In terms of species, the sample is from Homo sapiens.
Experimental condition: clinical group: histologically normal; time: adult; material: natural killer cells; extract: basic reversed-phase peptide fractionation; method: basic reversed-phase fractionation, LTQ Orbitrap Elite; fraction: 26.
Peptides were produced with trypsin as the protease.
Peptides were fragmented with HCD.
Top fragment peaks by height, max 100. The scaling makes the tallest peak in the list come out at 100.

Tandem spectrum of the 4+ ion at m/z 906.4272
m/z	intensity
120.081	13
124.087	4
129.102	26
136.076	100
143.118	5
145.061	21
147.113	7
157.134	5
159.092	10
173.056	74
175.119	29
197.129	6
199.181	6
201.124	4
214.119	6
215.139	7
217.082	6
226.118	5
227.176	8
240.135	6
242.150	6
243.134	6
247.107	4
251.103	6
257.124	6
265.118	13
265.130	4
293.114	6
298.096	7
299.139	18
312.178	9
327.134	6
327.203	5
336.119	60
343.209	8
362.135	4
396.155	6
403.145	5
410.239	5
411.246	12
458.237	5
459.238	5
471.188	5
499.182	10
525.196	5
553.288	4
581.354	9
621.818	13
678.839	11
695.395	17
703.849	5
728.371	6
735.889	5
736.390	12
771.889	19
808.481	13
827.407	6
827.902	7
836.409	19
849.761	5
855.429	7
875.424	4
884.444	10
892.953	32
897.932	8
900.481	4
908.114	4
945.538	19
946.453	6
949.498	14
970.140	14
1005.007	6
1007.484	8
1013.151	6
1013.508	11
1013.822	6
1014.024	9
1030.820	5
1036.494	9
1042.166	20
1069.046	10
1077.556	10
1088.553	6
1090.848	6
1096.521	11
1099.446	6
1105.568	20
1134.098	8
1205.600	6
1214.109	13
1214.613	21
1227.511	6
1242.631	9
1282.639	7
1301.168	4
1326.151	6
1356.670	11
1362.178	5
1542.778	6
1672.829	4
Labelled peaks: {"y(1)": 175.119, "y(2)": 312.178, "y(3)": 411.246, "y(5)": 581.354, "y(6)": 695.395, "y(7)": 808.481, "y(8)": 945.538, "y(9)": 1105.568, "y(9)^2": 553.288, "y(10)": 1242.631, "y(10)^2": 621.818, "y(11)": 1356.670, "y(11)^2": 678.839, "y(12)^2": 728.371, "y(13)": 1542.778, "y(13)^2": 771.889, "y(14)^2": 836.409, "y(15)^2": 892.953, "y(16)^2": 949.498, "y(18)^2": 1077.556, "y(19)^2": 1134.098, "y(20)^2": 1214.109, "y(21)^2": 1282.639, "y(21)^3": 855.429, "y(22)^2": 1326.151, "y(22)^3": 884.444, "y(23)^3": 908.114, "y(24)^3": 946.453, "y(25)^3": 970.140, "y(26)^3": 1013.151, "y(27)^3": 1042.166, "y(28)^3": 1096.521, "b(1)": 173.056, "b(2)": 336.119, "b(3)": 499.182, "y(14)-H2O^2": 827.407, "y(14)-NH3^2": 827.902, "y(17)-NH3^2": 1005.007, "y(18)-NH3^2": 1069.046, "y(20)-NH3^2": 1205.600, "a(1)": 145.061, "a(3)": 471.188, "internal IL-CO": 199.181, "internal VN": 214.119, "internal LE-CO": 215.139, "internal SE": 217.082, "internal IL": 227.176, "internal IQ": 242.150, "internal LE": 243.134, "internal YS": 251.103, "internal QQ": 257.124, "internal HC[Carbamidomethyl]": 298.096, "internal YY-CO": 299.139, "internal YY": 327.134, "internal SEAD": 403.145, "imm. Y": 136.076, "y(20)^2+i": 1214.613}
Best match: [Carbamyl]-EYYSEADASHC[Carbamidomethyl]IQQILESVNHC[Carbamidomethyl]HLNGIVHR
Certainty: very high, 99%
Modifications: carbamylation on the N-terminus, carbamidomethylation on C11 and carbamidomethylation on C22 | Calculated mass: 3621.6477 Da | Mass error: +8.8 ppm | Explained intensity: 73% | Source protein: Calcium/calmodulin-dependent protein kinase type II subunit delta (CAMK2D, Q13557) | Location: 106-135 | Taxon: Homo sapiens | Measured neutral mass: 3621.680 Da